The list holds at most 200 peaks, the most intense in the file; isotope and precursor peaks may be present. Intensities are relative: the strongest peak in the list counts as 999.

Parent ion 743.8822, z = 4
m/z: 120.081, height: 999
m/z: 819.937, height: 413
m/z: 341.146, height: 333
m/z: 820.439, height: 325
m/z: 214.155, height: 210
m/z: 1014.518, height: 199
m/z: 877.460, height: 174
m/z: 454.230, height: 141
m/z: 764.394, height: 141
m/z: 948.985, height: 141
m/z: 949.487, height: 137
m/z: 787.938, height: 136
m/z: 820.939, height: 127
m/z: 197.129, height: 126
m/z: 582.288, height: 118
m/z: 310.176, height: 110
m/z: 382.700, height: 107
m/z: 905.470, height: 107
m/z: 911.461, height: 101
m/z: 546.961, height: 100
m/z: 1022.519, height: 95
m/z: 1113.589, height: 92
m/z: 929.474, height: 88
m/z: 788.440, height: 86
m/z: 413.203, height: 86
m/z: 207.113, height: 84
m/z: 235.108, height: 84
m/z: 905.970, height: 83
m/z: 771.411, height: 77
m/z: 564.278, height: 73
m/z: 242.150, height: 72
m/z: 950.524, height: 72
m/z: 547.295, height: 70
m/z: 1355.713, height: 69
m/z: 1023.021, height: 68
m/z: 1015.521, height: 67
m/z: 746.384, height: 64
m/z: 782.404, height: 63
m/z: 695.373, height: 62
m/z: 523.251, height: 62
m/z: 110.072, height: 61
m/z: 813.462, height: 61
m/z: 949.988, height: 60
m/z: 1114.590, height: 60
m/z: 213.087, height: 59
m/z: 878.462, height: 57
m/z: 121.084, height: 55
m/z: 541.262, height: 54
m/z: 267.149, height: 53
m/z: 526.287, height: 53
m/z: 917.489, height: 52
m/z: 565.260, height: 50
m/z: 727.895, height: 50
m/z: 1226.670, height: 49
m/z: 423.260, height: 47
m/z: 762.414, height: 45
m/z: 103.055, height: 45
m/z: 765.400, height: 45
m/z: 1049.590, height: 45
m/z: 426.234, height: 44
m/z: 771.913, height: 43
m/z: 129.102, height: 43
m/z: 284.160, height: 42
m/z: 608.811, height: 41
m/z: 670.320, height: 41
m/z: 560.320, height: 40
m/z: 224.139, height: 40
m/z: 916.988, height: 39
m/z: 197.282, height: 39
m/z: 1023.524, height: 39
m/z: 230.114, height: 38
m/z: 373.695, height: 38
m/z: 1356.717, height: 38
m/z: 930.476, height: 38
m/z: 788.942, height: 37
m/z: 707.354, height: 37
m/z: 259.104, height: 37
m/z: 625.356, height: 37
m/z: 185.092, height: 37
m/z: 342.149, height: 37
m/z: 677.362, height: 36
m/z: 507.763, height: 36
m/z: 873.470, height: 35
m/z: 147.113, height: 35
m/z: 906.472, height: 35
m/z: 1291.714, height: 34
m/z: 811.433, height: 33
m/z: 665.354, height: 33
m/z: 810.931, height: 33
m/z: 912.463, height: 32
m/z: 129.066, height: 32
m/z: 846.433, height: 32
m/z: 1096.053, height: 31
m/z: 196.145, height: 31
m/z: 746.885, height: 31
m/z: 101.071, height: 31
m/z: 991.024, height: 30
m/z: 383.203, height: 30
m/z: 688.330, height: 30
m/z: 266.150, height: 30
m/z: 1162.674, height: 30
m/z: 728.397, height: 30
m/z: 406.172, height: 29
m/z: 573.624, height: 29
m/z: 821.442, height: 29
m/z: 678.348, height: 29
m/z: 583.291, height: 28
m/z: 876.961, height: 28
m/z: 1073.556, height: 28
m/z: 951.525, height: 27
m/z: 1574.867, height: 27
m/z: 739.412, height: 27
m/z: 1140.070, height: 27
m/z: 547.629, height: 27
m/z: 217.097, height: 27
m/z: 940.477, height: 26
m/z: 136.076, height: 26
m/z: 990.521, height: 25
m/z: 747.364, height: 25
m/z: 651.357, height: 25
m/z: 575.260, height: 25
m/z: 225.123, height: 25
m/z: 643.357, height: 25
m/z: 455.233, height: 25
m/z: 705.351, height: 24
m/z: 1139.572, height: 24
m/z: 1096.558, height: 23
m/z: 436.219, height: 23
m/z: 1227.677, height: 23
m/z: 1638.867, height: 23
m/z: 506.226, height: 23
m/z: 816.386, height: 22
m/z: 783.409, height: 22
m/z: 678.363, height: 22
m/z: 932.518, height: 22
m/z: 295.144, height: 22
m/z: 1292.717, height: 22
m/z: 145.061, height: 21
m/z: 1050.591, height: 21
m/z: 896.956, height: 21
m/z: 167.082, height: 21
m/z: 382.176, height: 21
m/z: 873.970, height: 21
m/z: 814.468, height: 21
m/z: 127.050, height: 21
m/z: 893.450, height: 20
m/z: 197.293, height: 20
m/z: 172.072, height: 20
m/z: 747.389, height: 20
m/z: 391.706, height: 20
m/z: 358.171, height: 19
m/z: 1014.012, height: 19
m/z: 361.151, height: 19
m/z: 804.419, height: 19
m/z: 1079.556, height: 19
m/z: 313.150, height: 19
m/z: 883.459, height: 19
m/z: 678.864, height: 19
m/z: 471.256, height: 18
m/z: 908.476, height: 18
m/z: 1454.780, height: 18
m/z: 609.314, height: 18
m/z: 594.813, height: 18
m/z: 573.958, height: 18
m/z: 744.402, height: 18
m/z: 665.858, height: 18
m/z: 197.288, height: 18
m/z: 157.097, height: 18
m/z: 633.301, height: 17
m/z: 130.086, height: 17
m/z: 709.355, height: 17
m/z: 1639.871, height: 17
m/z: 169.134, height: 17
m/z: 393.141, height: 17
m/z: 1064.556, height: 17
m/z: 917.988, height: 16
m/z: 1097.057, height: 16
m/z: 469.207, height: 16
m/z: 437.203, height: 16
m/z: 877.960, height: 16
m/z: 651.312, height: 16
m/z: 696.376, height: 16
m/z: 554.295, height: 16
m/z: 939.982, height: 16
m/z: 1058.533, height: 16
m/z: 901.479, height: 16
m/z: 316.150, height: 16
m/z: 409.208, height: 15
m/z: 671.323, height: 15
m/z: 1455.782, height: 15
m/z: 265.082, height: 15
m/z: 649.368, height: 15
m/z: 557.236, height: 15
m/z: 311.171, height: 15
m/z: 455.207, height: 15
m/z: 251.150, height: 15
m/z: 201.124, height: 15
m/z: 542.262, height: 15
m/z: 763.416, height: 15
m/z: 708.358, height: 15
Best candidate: QLPDQISFFSGNPSVEIVHGIM(+15.99)HLYK
Confidence: confident, 99%
Modified residues: oxidation on M22; Error: +3.2 ppm; Share of listed intensity explained: 84%; Backbone bonds with an ion: 22 of 25; Organism: Homo sapiens; Measured neutral mass: 2971.500 Da; Residues whose order the peaks leave open: Q1-L2, P3-D4, G20-I21
Ions assigned:
101.071  a1
110.072  immonium H
120.081  immonium F
121.084  immonium F isotope
127.050  int. SG-H2O
129.102  y1-H2O
130.086  y1-NH3
136.076  immonium Y
145.061  int. SG
147.113  y1
157.097  int. PS-CO
167.082  int. PS-H2O
172.072  int. GN
185.092  int. PS
201.124  int. IS
207.113  int. SF-CO
213.087  int. PD
214.155  a2
217.097  int. SF-H2O
224.139  b2-H2O
225.123  b2-NH3
235.108  int. SF
242.150  b2
251.150  int. HL
259.104  int. SGN
266.150  int. PSV-H2O
267.149  int. FF-CO
284.160  int. PSV
295.144  int. FF
310.176  y2
316.150  int. SVE
341.146  int. PDQ
342.149  int. PDQ isotope
382.176  int. SFF
406.172  int. FSGN
413.203  int. PSVE
423.260  y3
426.234  a4
436.219  b4-H2O
437.203  b4-NH3
454.230  b4
455.207  int. HGIM(+15.99)
455.233  b4 isotope
469.207  int. SFFS
507.763  y8^2
526.287  int. PSVEI
541.262  int. PDQIS
542.262  int. PDQIS isotope
546.961  y14^3
547.295  y14^3 isotope
547.629  y14^3 2nd isotope
554.295  a5
560.320  y4
564.278  b5-H2O
565.260  b5-NH3
582.288  b5
583.291  b5 isotope
625.356  int. PSVEIV
643.357  y5-CH4SO
677.362  b6-H2O
678.363  b6-H2O isotope
688.330  int. PDQISF
695.373  b6
696.376  b6 isotope
707.354  y5
708.358  y5 isotope
727.895  y12^2
728.397  y12^2 isotope
739.412  y13-CH4SO^2
764.394  b7-H2O
765.400  b7-H2O isotope
771.411  y13^2
771.913  y13^2 isotope
782.404  b7
783.409  b7 isotope
787.938  y14-CH4SO^2
788.440  y14-CH4SO^2 isotope
788.942  y14-CH4SO^2 2nd isotope
810.931  y14-H2O^2
811.433  y14-H2O^2 isotope
813.462  y7-CH4SO
814.468  y7-CH4SO isotope
819.937  y14^2
820.439  y14^2 isotope
820.939  y14^2 2nd isotope
821.442  y14^2 3rd isotope
873.470  y16-CH4SO^2
873.970  y16-CH4SO^2 isotope
876.961  y15^2
877.460  y7
878.462  y7 isotope
896.956  y16-NH3^2
901.479  a8
905.470  y16^2
905.970  y16^2 isotope
906.472  y16^2 2nd isotope
911.461  b8-H2O
912.463  b8-H2O isotope
916.988  y17-CH4SO^2
917.489  y17-CH4SO^2 isotope
917.988  y17-CH4SO^2 2nd isotope
929.474  b8
930.476  b8 isotope
939.982  y17-H2O^2
940.477  y17-NH3^2
948.985  y17^2
949.487  y17^2 isotope
949.988  y17^2 2nd isotope
950.524  y8-CH4SO
951.525  y8-CH4SO isotope
990.521  y18-CH4SO^2
991.024  y18-CH4SO^2 isotope
1014.012  y18-NH3^2
1014.518  y8
1015.521  y8 isotope
1022.519  y18^2
1023.021  y18^2 isotope
1023.524  y18^2 2nd isotope
1049.590  y9-CH4SO
1050.591  y9-CH4SO isotope
1058.533  b9-H2O
1096.053  y19^2
1096.558  y19^2 isotope
1097.057  y19^2 2nd isotope
1113.589  y9
1114.590  y9 isotope
1139.572  y20^2
1140.070  y20^2 isotope
1162.674  y10-CH4SO
1226.670  y10
1227.677  y10 isotope
1291.714  y11-CH4SO
1292.717  y11-CH4SO isotope
1355.713  y11
1356.717  y11 isotope
1454.780  y12
1455.782  y12 isotope
1574.867  y14-CH4SO
1638.867  y14
1639.871  y14 isotope

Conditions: The sample material stems from Homo sapiens. Experimental condition: strain: HEK293; material: cells; fraction: 11. The proteins had been digested by trypsin. Fragmentation method: HCD.